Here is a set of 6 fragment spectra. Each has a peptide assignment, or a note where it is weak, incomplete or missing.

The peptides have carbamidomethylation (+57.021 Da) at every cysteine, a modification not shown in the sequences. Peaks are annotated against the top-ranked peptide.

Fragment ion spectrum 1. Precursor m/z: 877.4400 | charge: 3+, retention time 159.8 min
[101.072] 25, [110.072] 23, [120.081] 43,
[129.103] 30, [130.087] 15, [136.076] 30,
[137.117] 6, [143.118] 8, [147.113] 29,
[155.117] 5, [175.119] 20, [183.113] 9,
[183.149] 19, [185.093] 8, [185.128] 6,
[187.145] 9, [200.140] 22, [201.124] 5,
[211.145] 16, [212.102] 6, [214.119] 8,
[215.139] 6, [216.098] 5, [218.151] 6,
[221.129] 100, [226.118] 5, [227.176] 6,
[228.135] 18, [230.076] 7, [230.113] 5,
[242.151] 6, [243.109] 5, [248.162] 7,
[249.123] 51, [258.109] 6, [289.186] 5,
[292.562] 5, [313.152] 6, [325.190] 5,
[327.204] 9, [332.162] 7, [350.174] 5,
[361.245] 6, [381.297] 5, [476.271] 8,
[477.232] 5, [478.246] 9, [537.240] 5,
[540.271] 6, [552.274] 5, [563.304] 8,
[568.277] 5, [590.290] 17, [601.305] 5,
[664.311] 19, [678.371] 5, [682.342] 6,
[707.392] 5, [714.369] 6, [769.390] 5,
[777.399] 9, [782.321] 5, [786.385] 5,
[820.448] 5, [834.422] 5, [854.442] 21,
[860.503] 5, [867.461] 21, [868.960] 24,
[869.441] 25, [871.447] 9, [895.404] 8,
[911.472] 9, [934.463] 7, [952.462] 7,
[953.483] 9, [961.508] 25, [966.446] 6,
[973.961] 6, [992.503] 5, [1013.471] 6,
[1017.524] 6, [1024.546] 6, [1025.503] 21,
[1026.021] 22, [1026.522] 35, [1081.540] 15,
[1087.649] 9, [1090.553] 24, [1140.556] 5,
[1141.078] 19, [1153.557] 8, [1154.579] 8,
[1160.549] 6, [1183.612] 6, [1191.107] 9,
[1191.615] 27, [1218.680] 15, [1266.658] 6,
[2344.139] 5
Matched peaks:
147.113  y1 +K
218.151  y2 +A
289.186  y3 +A
992.503  y8
854.442  y15^2
961.508  y17^2 +TI
1026.021  y18^2 +E
1090.553  y19^2 +Q(deam)
1141.078  y20^2 +T
1191.615  y21^2 +T
249.123  b2 +TF
350.174  b3 +T
129.103  y1-H2O
130.087  y1-NH3
200.140  y2-H2O
201.124  y2-NH3
1017.524  y18-NH3^2
1081.540  y19-H2O^2
332.162  b3-H2O
221.129  a2
871.447  prec-H2O^3
101.072  Imm-Q
120.081  Imm-F
1026.522  y18^2+i
Rank 1: TFTTQ(deam)ETITNAETAKEWFLQAAK
How sure: 0.80
Measured neutral mass: 2629.298 Da

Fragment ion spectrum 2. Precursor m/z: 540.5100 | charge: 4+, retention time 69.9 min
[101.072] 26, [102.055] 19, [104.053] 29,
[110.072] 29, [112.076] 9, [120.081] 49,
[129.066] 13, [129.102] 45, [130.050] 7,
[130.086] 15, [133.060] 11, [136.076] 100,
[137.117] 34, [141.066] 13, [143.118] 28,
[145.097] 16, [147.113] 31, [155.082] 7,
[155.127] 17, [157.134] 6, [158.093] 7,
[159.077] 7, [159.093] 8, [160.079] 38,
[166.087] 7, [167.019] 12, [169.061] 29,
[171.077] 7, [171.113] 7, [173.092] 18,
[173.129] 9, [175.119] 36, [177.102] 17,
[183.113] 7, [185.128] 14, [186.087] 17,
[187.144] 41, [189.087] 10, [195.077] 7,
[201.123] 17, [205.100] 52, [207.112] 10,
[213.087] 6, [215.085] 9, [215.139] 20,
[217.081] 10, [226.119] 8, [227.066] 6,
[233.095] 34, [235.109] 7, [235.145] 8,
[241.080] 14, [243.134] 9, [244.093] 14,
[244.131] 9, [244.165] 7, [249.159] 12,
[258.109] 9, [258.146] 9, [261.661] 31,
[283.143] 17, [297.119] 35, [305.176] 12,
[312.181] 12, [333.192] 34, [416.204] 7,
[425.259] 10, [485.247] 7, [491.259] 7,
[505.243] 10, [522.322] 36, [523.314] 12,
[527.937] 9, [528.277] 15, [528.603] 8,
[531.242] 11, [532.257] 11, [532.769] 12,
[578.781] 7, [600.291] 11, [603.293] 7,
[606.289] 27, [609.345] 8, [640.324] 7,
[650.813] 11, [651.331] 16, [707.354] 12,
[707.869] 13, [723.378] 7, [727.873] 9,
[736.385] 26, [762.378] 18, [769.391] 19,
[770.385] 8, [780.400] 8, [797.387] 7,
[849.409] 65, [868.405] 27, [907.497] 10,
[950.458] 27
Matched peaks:
175.119  y1 +R
312.181  y2 +H
425.259  y3 +L
261.661  y4^2 +P
609.345  y5 +S
305.176  y5^2
651.331  y11^2
707.869  y12^2 +L
736.385  y13^2 +G
491.259  y13^3
158.093  y1-NH3
727.873  y13-NH3^2
849.409  y15-NH3^2
169.061  b2-H2O
297.119  b3-H2O
102.055  a1
159.077  a2
101.072  Imm-Q
110.072  Imm-H
120.081  Imm-F
Rank 1: EGQEDQGLTKDFSNSPLHR isolated at M+1
How sure: 0.90
Theoretical neutral mass: 2157.0087 Da | Share of listed intensity explained: 26% | Measured neutral mass: 2158.011 Da (M+1 peak)

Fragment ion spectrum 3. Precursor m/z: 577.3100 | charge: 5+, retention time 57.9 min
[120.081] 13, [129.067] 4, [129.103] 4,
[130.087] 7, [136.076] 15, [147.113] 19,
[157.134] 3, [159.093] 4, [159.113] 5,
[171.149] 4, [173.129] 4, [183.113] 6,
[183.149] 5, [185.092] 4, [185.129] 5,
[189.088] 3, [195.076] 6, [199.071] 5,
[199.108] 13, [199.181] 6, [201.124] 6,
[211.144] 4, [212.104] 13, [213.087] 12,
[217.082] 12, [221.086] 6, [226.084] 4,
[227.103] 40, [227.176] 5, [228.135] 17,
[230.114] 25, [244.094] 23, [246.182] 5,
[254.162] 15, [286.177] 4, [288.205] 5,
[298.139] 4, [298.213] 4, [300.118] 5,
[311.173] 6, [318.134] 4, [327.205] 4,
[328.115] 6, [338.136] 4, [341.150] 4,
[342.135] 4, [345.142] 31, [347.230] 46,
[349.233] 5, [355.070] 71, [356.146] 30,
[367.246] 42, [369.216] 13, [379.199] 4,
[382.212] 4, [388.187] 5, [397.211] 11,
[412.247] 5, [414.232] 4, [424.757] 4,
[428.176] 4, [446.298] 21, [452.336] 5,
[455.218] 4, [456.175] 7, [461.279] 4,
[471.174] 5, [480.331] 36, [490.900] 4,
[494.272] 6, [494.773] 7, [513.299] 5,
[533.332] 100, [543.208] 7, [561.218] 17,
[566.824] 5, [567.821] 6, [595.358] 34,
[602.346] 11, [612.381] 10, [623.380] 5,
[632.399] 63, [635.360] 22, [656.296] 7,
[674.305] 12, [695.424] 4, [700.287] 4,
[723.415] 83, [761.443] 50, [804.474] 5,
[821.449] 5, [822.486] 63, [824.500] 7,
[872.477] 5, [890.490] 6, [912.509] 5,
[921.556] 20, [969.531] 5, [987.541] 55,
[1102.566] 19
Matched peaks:
147.113  y1 +K
246.182  y2 +V
347.230  y3 +T
446.298  y4 +V
533.332  y5 +S
632.399  y6 +V
761.443  y7 +E
890.490  y8 +E
987.541  y9 +P
494.272  y9^2
1102.566  y10 +D
254.162  b2 +RP
367.246  b3 +L
480.331  b4 +I
595.358  b5 +D
723.415  b6 +Q
822.486  b7 +V
921.556  b8 +V
461.279  b8^2
129.103  y1-H2O
130.087  y1-NH3
872.477  y8-H2O
969.531  y9-H2O
349.233  b3-H2O
804.474  b7-H2O
566.824  b10-H2O^2
602.346  b11-H2O^2
452.336  a4
695.424  a6
157.134  internal AL-CO
173.129  internal LS-CO
183.113  internal LS-H2O
183.149  internal PL-CO
185.092  internal DP-CO
185.129  internal AL
189.088  internal SE-CO
199.071  internal SE-H2O
199.108  internal PE-CO
199.181  internal LI-CO
201.124  internal LS
211.144  internal PL
212.104  internal QT-H2O
213.087  internal DP
217.082  internal SE
227.103  internal PE
227.176  internal LI
228.135  internal QV
230.114  internal QT
244.094  internal DQ
286.177  internal TAL
327.205  internal QVV
338.136  internal PEE-H2O
345.142  internal TQD
356.146  internal PEE
414.232  internal QTAL
455.218  internal PEEV
471.174  internal DPEE
494.773  y9^2+i
Rank 1: RPLIDQVVQTALSETQDPEEVSVTVK isolated at M+1
How sure: 0.90
Theoretical neutral mass: 2880.5080 Da | Share of listed intensity explained: 75% | Measured neutral mass: 2881.514 Da (M+1 peak)

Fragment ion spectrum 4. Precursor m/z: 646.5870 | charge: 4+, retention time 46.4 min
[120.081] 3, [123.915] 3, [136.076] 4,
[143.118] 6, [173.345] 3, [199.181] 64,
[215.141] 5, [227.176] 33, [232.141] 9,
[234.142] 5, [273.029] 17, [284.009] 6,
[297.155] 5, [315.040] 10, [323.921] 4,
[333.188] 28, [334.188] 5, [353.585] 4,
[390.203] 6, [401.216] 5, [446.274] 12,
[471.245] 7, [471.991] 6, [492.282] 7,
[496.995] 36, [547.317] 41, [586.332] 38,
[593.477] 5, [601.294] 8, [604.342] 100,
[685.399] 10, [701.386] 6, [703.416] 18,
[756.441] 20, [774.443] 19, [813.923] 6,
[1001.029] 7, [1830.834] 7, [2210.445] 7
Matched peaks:
232.141  y2 +GR
333.188  y3 +T
446.274  y4 +L
547.317  y5 +T
604.342  y6 +G
703.416  y7 +V
774.443  y8 +A
227.176  b2 +II
471.245  b4 +ED
586.332  y6-H2O
685.399  y7-H2O
756.441  y8-H2O
199.181  a2
215.141  internal TL
297.155  internal PAQ
120.081  Imm-F
Rank 1: IIEDPAQSSGFHPSGSVVAVGTLTGR isolated at M+1
How sure: 0.90
Theoretical neutral mass: 2581.3136 Da | Share of listed intensity explained: 70% | Measured neutral mass: 2582.319 Da (M+1 peak)

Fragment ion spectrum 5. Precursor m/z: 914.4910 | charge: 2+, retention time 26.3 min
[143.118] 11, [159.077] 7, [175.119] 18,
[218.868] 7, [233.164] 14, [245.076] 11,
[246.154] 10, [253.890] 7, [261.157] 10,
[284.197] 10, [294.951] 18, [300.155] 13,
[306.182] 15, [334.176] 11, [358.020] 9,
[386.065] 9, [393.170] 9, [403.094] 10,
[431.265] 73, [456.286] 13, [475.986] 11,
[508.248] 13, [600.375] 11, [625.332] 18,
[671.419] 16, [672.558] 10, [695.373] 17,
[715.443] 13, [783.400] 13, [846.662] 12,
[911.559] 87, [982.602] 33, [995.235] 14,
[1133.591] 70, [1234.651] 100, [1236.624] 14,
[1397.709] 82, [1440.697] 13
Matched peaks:
175.119  y1 +R
246.154  y2 +A
600.375  y6
671.419  y7 +A
1133.591  y12
1234.651  y13 +T
1397.709  y14 +Y
431.265  b3 +(ac)-FIK
695.373  b5 +YT
783.400  b15-NH3^2
159.077  internal TG
284.197  internal GLL
Rank 1: (ac)-FIKYTGYGNAAGLLAAR
How sure: 0.90
Theoretical neutral mass: 1826.9679 Da | Share of listed intensity explained: 51% | Measured neutral mass: 1826.967 Da

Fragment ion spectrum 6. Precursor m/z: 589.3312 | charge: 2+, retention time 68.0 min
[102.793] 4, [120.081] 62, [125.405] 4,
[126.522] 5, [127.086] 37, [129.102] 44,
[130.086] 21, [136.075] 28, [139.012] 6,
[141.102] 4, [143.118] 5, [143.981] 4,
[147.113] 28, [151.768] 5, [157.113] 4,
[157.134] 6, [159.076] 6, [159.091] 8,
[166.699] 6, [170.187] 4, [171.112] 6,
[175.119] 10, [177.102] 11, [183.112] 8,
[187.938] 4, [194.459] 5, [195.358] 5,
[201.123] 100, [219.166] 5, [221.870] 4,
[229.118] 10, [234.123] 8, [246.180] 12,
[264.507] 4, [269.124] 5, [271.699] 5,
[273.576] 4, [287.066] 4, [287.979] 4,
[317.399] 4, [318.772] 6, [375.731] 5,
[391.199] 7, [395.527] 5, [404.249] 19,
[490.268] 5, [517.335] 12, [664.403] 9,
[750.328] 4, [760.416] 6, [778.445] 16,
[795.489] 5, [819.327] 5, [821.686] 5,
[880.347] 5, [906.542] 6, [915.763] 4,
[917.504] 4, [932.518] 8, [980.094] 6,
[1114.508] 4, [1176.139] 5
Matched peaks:
147.113  y1 +K
246.180  y2 +V
404.249  y4 +SA
517.335  y5 +L
664.403  y6 +F
778.445  y7 +N
906.542  y8 +K
129.102  y1-H2O
130.086  y1-NH3
120.081  Imm-F
Rank 1: (carb)-DLKNFLSAVK
How sure: 0.95
Theoretical neutral mass: 1176.6503 Da | Share of listed intensity explained: 35% | Measured neutral mass: 1176.648 Da

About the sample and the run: This sample is of Homo sapiens origin. Proteins were proteolysed with trypsin. The method of fragmentation was HCD.